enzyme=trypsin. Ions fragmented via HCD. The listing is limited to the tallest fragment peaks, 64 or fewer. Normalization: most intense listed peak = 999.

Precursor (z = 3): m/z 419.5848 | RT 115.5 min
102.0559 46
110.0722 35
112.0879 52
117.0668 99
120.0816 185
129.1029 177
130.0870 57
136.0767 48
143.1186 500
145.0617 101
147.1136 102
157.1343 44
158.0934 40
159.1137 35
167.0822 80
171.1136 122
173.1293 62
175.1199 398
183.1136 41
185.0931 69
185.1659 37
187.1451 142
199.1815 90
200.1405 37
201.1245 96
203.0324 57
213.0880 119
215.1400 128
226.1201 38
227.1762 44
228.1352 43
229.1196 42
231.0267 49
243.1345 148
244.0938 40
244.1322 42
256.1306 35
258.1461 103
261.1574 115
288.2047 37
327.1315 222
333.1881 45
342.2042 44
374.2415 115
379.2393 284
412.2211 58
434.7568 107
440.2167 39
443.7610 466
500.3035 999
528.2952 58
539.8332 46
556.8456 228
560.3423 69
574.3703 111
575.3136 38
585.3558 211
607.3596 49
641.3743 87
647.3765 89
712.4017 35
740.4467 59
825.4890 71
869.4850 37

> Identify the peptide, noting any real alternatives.
SGLLEVLVRDR
Estimated probability: 99%
Competing matches: -

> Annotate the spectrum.
175.1199: y1
379.2393: y6++
443.7610: y7++
500.3035: y8++
556.8456: y9++
585.3558: y10++
145.0617: b2
258.1461: b3
158.0934: y1-NH3
528.2952: y4-NH3
641.3743: y5-NH3
740.4467: y6-NH3
869.4850: y7-NH3
434.7568: y7-H2O++
117.0668: a2
143.1186: GL-CO internal
171.1136: GL internal
199.1815: LL-CO internal
201.1245: EV-CO internal
215.1400: LE-CO internal
227.1762: LL internal
229.1196: EV internal
243.1345: LE internal
342.2042: LEV internal
102.0559: Imm-E
112.0879: Imm-R-NH3

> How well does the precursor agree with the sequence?
Error +6.1 ppm vs. calculated m/z 419.5822.

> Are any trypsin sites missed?
1 skipped, after R9.

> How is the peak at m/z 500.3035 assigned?
m/z 500.3035 is due to y8++, that is, the last 8 residues (LEVLVRDR), charge 2+.